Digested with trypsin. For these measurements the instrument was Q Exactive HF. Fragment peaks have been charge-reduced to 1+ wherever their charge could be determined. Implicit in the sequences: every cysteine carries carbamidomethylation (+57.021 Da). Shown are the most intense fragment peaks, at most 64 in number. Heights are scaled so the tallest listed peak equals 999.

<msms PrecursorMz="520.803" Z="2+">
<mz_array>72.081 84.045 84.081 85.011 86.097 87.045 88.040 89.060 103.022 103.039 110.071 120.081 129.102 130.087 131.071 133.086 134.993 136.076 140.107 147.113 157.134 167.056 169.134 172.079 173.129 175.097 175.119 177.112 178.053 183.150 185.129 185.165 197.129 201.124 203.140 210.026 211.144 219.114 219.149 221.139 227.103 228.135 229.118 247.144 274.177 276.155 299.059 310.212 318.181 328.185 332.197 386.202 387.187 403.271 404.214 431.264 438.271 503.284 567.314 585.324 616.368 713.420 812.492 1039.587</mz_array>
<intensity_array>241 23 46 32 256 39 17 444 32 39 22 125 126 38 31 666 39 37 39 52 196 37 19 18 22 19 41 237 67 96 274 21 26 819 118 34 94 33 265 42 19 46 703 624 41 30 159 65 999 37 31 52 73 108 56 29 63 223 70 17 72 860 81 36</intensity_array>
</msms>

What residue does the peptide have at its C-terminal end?
That is lysine (K).

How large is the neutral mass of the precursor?
Computed: 1039.591 Da. Method: (m/z − 1.00728) × 2.

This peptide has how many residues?
9 residues.

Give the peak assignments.
147.11 y1; 276.16 y2; 404.21 y3; 503.28 y4; 616.37 y5; 713.42 y6; 812.49 y7; 229.12 b2; 328.19 b3; 129.10 y1-H2O; 130.09 y1-NH3; 386.20 y3-H2O; 387.19 y3-NH3; 88.04 a1; 201.12 a2; 310.21 internal IVP; 438.27 internal PIVQ; 567.31 internal PIVQE; 72.08 imm(V); 84.05 imm(E-H2O); 84.08 imm(K-NH3); 86.10 imm(L/I)

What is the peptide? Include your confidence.
DIVPIVQEK (0.99)